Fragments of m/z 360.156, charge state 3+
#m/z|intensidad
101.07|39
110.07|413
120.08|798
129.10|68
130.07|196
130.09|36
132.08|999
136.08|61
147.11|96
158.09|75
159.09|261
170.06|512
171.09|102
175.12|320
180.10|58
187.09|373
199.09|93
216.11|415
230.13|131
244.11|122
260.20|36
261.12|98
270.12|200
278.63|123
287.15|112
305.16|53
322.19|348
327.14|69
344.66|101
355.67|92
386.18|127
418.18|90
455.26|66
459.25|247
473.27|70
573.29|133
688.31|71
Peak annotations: [(175.12, "y1"), (322.19, "y2"), (459.25, "y3"), (230.13, "y3(2+)"), (573.29, "y4"), (287.15, "y4(2+)"), (688.31, "y5"), (344.66, "y5(2+)"), (418.18, "y6(2+)"), (244.11, "b2"), (158.09, "y1-17"), (305.16, "y2-17"), (278.63, "y4-17(2+)"), (386.18, "y6-64(2+)"), (327.14, "b3-64"), (216.11, "a2"), (110.07, "imm. H"), (120.08, "imm. F"), (159.09, "imm. W")]
ID: GWM(+15.99)DNHFR (confident)
PTMs: oxidation on M3
Elemental formula: C47H63N15O13S
Calculated mass: 1077.4450 Da
Matched intensity: 56%
Cleavages seen: 6 of 7
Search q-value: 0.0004
Species: Mus musculus

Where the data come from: Taxonomy: Mus musculus. Citrated plasma diluted, heparin affinity chromatography, 2 M NaCl eluate adsorbed on StrataClean beads, on-bead trypsin digestion, yeast enolase spike; nanoLC C18 2 h gradient, Q Exactive top10 data-dependent acquisition, Top3 label-free quantification. Digestion enzyme: trypsin. Mass spectrometer used: Q Exactive.